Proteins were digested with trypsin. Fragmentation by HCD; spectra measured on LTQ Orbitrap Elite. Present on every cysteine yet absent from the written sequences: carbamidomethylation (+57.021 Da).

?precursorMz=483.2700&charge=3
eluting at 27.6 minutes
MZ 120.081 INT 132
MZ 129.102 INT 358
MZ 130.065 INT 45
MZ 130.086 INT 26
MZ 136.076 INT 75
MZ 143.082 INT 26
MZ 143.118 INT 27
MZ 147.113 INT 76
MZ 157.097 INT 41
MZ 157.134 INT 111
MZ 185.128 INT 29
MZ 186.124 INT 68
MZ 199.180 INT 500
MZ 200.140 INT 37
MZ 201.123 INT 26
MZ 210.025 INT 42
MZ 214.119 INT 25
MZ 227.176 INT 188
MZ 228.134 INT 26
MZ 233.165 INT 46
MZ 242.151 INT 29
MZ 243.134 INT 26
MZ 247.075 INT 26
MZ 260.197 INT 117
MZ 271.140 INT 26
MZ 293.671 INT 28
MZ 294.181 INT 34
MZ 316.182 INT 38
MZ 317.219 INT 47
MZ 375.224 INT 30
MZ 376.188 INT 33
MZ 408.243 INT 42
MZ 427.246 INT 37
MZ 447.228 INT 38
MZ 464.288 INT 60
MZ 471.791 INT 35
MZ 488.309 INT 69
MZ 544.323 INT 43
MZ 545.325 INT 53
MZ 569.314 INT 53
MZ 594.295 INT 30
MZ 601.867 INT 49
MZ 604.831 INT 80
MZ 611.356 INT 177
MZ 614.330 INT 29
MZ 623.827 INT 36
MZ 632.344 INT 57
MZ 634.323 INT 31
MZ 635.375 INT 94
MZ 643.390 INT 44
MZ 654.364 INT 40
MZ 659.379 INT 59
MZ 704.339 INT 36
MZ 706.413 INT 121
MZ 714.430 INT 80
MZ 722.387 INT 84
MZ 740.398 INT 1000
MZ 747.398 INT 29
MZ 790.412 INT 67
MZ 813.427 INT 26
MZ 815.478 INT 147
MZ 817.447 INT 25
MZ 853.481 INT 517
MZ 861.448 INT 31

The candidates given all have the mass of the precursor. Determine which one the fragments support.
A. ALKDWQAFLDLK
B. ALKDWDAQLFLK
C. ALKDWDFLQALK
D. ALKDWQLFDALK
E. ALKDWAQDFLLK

Candidate A, ALKDWQAFLDLK. b and y ions that find a matching peak: 10 for A, 5 for B, 5 for C, 6 for D and 7 for E.

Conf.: very strong
Fragment annotation: [(147.11, "y1 +K"), (260.20, "y2 +L"), (375.22, "y3 +D"), (488.31, "y4 +L"), (635.38, "y5 +F"), (706.41, "y6 +A"), (632.34, "y10^2"), (185.13, "b2 +AL"), (614.33, "b5 +KDW"), (813.43, "b7 +QA"), (129.10, "y1-H2O"), (130.09, "y1-NH3"), (817.45, "y7-NH3"), (623.83, "y10-NH3^2"), (157.13, "a2"), (120.08, "imm F")]
Apparently also in the isolation window: ILEFFGLK/2 at m/z 483.79, with b2 227.18, y3 317.22, y4 464.29, y5 611.36, y6 740.40, y7 853.48